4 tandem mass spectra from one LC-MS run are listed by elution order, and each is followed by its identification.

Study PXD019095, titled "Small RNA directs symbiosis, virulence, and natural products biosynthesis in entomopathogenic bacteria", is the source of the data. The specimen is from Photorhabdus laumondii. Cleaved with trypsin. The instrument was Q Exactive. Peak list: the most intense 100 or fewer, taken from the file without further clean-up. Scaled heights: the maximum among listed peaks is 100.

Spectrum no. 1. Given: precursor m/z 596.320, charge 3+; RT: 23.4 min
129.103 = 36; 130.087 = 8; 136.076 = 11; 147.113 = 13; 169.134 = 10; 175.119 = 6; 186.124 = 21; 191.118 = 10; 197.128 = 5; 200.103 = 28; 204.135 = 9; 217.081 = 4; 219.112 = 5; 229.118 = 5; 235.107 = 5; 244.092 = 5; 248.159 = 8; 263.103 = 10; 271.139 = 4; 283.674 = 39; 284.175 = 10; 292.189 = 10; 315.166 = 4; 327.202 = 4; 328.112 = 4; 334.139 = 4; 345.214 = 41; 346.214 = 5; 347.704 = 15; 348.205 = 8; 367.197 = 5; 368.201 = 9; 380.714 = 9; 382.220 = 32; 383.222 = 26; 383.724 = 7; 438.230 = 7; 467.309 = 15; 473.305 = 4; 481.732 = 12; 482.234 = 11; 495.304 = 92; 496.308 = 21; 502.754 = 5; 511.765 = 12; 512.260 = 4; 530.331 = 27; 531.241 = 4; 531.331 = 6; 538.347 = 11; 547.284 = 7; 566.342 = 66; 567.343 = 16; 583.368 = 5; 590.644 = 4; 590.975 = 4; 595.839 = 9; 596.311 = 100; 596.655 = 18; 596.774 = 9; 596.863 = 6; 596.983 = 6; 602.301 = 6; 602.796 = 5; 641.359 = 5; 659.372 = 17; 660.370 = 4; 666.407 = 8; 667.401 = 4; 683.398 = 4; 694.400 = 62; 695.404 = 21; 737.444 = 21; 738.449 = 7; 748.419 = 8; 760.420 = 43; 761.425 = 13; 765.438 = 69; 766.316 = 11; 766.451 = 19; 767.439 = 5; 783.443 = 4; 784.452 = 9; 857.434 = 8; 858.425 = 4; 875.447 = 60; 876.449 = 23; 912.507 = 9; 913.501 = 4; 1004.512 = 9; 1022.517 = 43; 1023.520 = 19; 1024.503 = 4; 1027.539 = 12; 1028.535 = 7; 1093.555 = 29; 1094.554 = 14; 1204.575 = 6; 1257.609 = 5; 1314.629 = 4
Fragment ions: 147.113 y1; 248.159 y2; 345.214 y3; 473.305 y4; 530.331 y5; 659.372 y6; 760.420 y7; 380.714 y7(2+); 875.447 y8; 438.230 y8(2+); 1022.517 y9; 511.765 y9(2+); 1093.555 y10; 547.284 y10(2+); 382.220 b4; 495.304 b5; 566.342 b6; 283.674 b6(2+); 694.400 b7; 347.704 b7(2+); 765.438 b8; 912.507 b9; 1027.539 b10; 129.103 y1-18; 130.087 y1-17; 327.202 y3-18; 641.359 y6-18; 857.434 y8-18; 858.425 y8-17; 1004.512 y9-18; 502.754 y9-18(2+); 1204.575 y11-17; 602.301 y11-18(2+); 467.309 a5; 538.347 a6; 666.407 a7; 737.444 a8; 590.644 prec-17(3+); 186.124 int. GK; 191.118 int. AF-28; 200.103 int. AQ; 217.081 int. DT; 219.112 int. AF; 235.107 int. FD-28; 263.103 int. FD; 271.139 int. AQA; 315.166 int. EGK; 334.139 int. AFD; 284.175 b6(2+)+i; 346.214 y3+i; 348.205 b7(2+)+i; 496.308 b5+i; 512.260 y9(2+)+i; 531.331 y5+i; 567.343 b6+i; 590.975 prec-17(3+)+i; 602.796 y11-18(2+)+i; 660.370 y6+i; 667.401 a7+i; 695.404 b7+i; 738.449 a8+i; 761.425 y7+i; 766.451 b8+i; 876.449 y8+i; 913.501 b9+i; 1023.520 y9+i; 1028.535 b10+i; 1094.554 y10+i
Candidate: RGPAIAQAFDTEGKPTK
Confidence: confident, 99%
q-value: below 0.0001; Taxon: Photorhabdus laumondii; Neutral mass: 1785.938 Da; Order not fixed by the main ion series: R1-A4

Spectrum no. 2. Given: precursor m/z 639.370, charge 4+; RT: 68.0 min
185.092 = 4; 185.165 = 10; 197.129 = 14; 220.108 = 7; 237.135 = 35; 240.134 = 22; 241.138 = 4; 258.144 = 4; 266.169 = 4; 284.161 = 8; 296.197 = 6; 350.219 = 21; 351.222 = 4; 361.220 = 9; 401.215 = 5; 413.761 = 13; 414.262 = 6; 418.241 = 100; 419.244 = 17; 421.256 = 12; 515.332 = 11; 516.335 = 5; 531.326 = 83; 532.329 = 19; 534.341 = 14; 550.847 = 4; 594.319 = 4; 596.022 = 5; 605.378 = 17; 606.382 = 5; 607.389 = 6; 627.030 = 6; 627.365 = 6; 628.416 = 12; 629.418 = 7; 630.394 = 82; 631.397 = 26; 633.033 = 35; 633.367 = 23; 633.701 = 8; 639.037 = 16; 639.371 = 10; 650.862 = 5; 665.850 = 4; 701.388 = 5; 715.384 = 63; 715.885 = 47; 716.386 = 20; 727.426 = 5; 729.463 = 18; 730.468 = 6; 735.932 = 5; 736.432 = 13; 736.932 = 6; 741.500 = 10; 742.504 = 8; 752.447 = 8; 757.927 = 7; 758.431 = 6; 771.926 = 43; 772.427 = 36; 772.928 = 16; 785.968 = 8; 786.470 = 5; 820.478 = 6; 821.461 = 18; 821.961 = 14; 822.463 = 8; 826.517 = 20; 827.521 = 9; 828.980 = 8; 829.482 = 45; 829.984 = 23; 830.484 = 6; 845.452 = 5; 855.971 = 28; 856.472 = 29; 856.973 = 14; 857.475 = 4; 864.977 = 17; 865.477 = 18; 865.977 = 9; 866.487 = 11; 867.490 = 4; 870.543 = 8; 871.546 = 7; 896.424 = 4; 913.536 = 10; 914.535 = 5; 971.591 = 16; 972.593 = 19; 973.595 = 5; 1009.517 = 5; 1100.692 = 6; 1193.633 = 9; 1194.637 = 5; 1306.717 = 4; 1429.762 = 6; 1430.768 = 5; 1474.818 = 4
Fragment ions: 361.220 y3; 418.241 y4; 531.326 y5; 266.169 y5(2+); 630.394 y6; 729.463 y7; 826.517 y8; 413.761 y8(2+); 237.135 b2; 350.219 b3; 421.256 b4; 534.341 b5; 605.378 b6; 752.447 b7; 594.319 b11(2+); 650.862 b12(2+); 1429.762 b13; 715.384 b13(2+); 771.926 b14(2+); 821.461 b15(2+); 864.977 b16(2+); 401.215 y4-17; 855.971 b16-18(2+); 639.371 prec(4+); 185.092 int. PS; 197.129 int. PV; 284.161 int. VSP; 296.197 int. PVV; 351.222 b3+i; 414.262 y8(2+)+i; 419.244 y4+i; 532.329 y5+i; 606.382 b6+i; 631.397 y6+i; 715.885 b13(2+)+i; 716.386 b13(2+)+2i; 730.468 y7+i; 772.427 b14(2+)+i; 772.928 b14(2+)+2i; 821.961 b15(2+)+i; 822.463 b15(2+)+2i; 827.521 y8+i; 856.472 b16-18(2+)+i; 856.973 b16-18(2+)+2i; 857.475 b16-18(2+)+3i; 865.477 b16(2+)+i; 865.977 b16(2+)+2i; 866.487 b16(2+)+3i; 1430.768 b13+i
Candidate: VHLALAFNPSHLEIVSPVVIGSVR
Confidence: confident, 99%
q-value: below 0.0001; Taxon: Photorhabdus laumondii; Neutral mass: 2553.451 Da; Order not fixed by the main ion series: V1-H2, N8-H11, S22-R24
Probable second peptide in the scan: EKSVEELKTELLNLLR, charge 3, m/z 638.70; its peaks: 258.144 b2; 515.332 y4; 628.416 y5; 741.500 y6; 870.543 y7; 971.591 y8

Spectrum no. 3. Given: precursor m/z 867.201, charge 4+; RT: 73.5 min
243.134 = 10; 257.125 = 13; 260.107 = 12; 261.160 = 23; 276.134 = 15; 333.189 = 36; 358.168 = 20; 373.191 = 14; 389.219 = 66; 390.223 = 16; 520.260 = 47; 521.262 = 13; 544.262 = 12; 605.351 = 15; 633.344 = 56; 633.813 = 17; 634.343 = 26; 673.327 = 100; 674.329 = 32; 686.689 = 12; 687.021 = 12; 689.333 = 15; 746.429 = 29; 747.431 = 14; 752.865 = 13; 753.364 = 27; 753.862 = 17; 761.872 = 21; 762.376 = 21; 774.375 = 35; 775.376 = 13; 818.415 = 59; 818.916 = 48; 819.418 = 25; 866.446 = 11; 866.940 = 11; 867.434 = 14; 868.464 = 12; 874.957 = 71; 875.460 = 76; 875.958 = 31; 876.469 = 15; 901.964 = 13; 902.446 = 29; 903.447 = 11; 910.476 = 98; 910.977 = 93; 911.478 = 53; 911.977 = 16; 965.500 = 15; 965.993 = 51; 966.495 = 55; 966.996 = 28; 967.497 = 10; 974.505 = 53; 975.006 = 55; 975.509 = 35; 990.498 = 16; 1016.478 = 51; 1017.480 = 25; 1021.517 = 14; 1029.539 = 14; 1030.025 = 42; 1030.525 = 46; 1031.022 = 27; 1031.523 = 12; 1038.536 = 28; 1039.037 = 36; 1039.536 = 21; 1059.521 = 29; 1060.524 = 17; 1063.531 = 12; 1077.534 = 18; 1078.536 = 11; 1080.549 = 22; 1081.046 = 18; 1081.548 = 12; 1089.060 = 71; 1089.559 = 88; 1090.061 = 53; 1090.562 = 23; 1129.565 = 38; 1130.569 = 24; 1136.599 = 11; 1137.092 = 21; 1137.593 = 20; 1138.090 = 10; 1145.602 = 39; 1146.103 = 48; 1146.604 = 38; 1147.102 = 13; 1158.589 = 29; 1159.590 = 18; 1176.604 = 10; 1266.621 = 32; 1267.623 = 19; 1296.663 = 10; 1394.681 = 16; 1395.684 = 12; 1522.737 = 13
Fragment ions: 333.189 y3; 673.327 y6; 774.375 y7; 1016.478 y9; 1129.565 y10; 1266.621 y11; 633.813 y11(2+); 1394.681 y12; 1522.737 y13; 761.872 y13(2+); 818.415 y14(2+); 874.957 y15(2+); 910.476 y16(2+); 974.505 y17(2+); 1038.536 y18(2+); 1089.060 y19(2+); 1145.602 y20(2+); 261.160 b2; 389.219 b3; 520.260 b4; 633.344 b5; 746.429 b6; 990.498 b8; 1077.534 b9; 1176.604 b10; 689.333 y12-17(2+); 752.865 y13-18(2+); 753.364 y13-17(2+); 901.964 y16-17(2+); 965.500 y17-18(2+); 965.993 y17-17(2+); 1029.539 y18-18(2+); 1030.025 y18-17(2+); 1080.549 y19-17(2+); 1136.599 y20-18(2+); 1137.092 y20-17(2+); 1059.521 b9-18; 1158.589 b10-18; 605.351 a5; 243.134 int. IE; 257.125 int. QQ; 260.107 int. QM; 276.134 int. FQ; 358.168 int. TQQ; 373.191 int. QMI; 390.223 b3+i; 521.262 b4+i; 634.343 b5+i; 674.329 y6+i; 747.431 b6+i; 753.862 y13-17(2+)+i; 762.376 y13(2+)+i; 775.376 y7+i; 818.916 y14(2+)+i; 819.418 y14(2+)+2i; 875.460 y15(2+)+i; 875.958 y15(2+)+2i; 876.469 y15(2+)+3i; 910.977 y16(2+)+i; 911.478 y16(2+)+2i; 911.977 y16(2+)+3i; 966.495 y17-17(2+)+i; 966.996 y17-17(2+)+2i; 967.497 y17-17(2+)+3i; 975.006 y17(2+)+i; 975.509 y17(2+)+2i; 1017.480 y9+i; 1030.525 y18-17(2+)+i; 1031.022 y18-17(2+)+2i; 1031.523 y18-17(2+)+3i; 1039.037 y18(2+)+i; 1039.536 y18(2+)+2i; 1060.524 b9-18+i; 1078.536 b9+i; 1081.046 y19-17(2+)+i; 1081.548 y19-17(2+)+2i; 1089.559 y19(2+)+i; 1090.061 y19(2+)+2i; 1090.562 y19(2+)+3i; 1130.569 y10+i; 1137.593 y20-17(2+)+i; 1138.090 y20-17(2+)+2i; 1146.103 y20(2+)+i; 1146.604 y20(2+)+2i; 1147.102 y20(2+)+3i; 1159.590 b10-18+i; 1267.623 y11+i; 1395.684 y12+i
Candidate: LFQMIIEDSVLTQQALLQQHLNQTPQDSAR
Confidence: confident, 99%
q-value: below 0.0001; Taxon: Photorhabdus laumondii; Neutral mass: 3464.775 Da; Order not fixed by the main ion series: L1-F2, E7-D8, N22-Q23, P25-D27, S28-R30

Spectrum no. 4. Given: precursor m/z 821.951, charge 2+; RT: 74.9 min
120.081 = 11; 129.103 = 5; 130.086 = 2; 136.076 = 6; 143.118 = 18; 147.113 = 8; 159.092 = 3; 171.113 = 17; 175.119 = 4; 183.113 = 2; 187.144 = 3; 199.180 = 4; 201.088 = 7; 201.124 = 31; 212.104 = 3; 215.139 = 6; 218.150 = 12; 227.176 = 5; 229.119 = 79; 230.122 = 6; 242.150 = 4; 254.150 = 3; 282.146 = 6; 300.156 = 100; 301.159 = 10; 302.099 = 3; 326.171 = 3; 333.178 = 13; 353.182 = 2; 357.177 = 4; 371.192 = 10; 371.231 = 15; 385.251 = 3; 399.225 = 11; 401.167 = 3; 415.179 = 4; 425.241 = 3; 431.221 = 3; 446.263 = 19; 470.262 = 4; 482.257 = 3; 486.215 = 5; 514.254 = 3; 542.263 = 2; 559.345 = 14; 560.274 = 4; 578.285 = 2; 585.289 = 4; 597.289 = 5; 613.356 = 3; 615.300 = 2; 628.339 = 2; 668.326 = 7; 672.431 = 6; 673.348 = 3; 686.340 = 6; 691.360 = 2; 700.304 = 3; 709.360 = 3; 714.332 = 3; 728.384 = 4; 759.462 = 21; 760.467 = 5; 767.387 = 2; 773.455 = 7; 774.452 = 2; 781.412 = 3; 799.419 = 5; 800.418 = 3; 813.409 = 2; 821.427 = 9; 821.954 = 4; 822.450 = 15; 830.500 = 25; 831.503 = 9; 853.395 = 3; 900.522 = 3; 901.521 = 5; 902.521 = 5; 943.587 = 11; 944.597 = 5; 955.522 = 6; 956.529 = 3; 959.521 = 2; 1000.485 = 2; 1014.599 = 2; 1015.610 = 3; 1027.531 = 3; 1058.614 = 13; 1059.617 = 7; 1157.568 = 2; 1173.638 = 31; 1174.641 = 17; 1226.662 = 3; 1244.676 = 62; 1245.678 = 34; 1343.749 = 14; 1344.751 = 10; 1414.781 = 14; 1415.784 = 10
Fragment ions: 147.113 y1; 218.150 y2; 333.178 y3; 446.263 y4; 559.345 y5; 672.431 y6; 759.462 y7; 830.500 y8; 943.587 y9; 1058.614 y10; 1173.638 y11; 1244.676 y12; 1343.749 y13; 1414.781 y14; 229.119 b2; 300.156 b3; 399.225 b4; 470.262 b5; 585.289 b6; 129.103 y1-18; 130.086 y1-17; 1226.662 y12-18; 282.146 b3-18; 201.124 a2; 371.231 a4; 821.954 prec(2+); 143.118 int. AV-28; 171.113 int. AV; 199.180 int. LI-28; 201.088 int. EA; 227.176 int. LI; 242.150 int. AVA; 302.099 int. ADD; 357.177 int. AVAD; 371.192 int. EAVA; 385.251 int. LASL; 401.167 int. VADD; 415.179 int. ADDL; 230.122 b2+i; 301.159 b3+i; 760.467 y7+i; 831.503 y8+i; 944.597 y9+i; 1059.617 y10+i; 1174.641 y11+i; 1245.678 y12+i; 1344.751 y13+i; 1415.784 y14+i
Candidate: VEAVADDLASLILDAK
Confidence: confident, 99%
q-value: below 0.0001; Taxon: Photorhabdus laumondii; Neutral mass: 1641.887 Da; Order not fixed by the main ion series: V1-E2